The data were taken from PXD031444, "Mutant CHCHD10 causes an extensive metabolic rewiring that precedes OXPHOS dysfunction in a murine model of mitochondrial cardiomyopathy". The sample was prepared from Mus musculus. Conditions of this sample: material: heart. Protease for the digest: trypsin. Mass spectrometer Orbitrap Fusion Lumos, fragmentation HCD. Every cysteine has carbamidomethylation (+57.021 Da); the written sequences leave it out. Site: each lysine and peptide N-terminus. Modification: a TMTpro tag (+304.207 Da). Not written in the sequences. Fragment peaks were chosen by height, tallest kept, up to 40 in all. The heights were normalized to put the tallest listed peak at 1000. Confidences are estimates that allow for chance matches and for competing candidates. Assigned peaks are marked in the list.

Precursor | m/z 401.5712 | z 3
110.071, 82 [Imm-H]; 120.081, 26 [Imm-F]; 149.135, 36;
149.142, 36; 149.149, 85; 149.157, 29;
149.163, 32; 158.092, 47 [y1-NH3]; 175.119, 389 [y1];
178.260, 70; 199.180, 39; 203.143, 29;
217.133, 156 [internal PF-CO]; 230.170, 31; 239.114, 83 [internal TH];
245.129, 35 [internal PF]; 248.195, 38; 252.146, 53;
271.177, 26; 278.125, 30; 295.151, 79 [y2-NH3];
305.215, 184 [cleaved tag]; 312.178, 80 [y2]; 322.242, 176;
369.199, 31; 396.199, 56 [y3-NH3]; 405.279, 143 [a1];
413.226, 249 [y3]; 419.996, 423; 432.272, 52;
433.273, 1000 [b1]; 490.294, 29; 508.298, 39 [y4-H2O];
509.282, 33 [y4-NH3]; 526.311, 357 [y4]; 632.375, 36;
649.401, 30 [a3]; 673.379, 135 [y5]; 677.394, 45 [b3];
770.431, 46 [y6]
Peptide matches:
1) QPFLTHR - near certain, 99%
Mods: only the fixed ones; Theoretical neutral mass: 1201.6892 Da; Explained intensity: 72%; Backbone bonds with an ion: 6 of 6; Protein's organism: Mus musculus; Neutral mass: 1201.692 Da; Residues the ladder does not order: none